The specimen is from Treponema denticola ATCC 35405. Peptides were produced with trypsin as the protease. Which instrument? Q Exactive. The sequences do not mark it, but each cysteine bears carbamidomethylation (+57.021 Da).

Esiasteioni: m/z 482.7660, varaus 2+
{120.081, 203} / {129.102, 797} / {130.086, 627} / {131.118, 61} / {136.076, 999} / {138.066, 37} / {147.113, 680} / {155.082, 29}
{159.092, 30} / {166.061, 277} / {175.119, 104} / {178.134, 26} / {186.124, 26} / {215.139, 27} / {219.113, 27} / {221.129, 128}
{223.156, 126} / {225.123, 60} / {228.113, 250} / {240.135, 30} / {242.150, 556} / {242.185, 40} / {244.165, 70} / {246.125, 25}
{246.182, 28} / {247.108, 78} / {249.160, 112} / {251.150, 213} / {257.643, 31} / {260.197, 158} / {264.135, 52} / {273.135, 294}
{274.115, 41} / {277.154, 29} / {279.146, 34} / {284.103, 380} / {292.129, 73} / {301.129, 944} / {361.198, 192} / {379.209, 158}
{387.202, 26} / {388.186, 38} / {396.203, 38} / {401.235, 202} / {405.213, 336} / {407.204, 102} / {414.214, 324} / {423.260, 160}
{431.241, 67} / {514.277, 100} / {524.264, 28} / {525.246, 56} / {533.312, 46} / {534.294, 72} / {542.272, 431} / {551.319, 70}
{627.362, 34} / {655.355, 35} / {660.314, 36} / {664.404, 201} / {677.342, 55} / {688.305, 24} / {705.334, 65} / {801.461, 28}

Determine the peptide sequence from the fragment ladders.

Precursor neutral mass is 963.517 Da (m/z 482.7660, charge state 2+).

y ions, from the C-terminus, starting at water plus a proton (19.018):
y1 147.113: +128.095 = K
y2 260.197: +113.084 = L/I
y3 423.260: +163.063 = Y
y4 551.319: +128.059 = Q
y5 664.404: +113.085 = L/I
y6 801.461: +137.057 = H
Subtracting the last y ion from MH+: 163.06 = Y

b series read N-terminus first; origin at a proton (1.007):
b2 301.129: +300.122 = a gap that could be H + Y, or N + W
b3 414.214: +113.085 = L/I
b4 542.272: +128.058 = Q
b5 705.334: +163.062 = Y
The last b ion falls 241.18 short of MH+ minus water, which corresponds to a gap that could be K + L/I

The sequence assigned to this spectrum is YHLQYIK, and its computed mass is 963.518 Da. These steps cannot tell L from I.

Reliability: near certain, 99%
Peak annotations:
| m/z | ion |
|---|---|
| 147.113 | y_1 |
| 260.197 | y_2 |
| 423.260 | y_3 |
| 551.319 | y_4 |
| 664.404 | y_5 |
| 801.461 | y_6 |
| 401.235 | y_6++ |
| 301.129 | b_2 |
| 414.214 | b_3 |
| 542.272 | b_4 |
| 705.334 | b_5 |
| 129.102 | y_1-H2O |
| 130.086 | y_1-NH3 |
| 242.185 | y_2-H2O |
| 533.312 | y_4-H2O |
| 534.294 | y_4-NH3 |
| 396.203 | b_3-H2O |
| 524.264 | b_4-H2O |
| 525.246 | b_4-NH3 |
| 688.305 | b_5-NH3 |
| 273.135 | a_2 |
| 514.277 | a_4 |
| 677.342 | a_5 |
| 223.156 | internal HL-CO |
| 242.150 | internal LQ |
| 249.160 | internal YI-CO |
| 251.150 | internal HL |
| 264.135 | internal QY-CO |
| 277.154 | internal YI |
| 292.129 | internal QY |
| 379.209 | internal HLQ |
| 405.213 | internal LQY |
| 136.076 | Y immonium |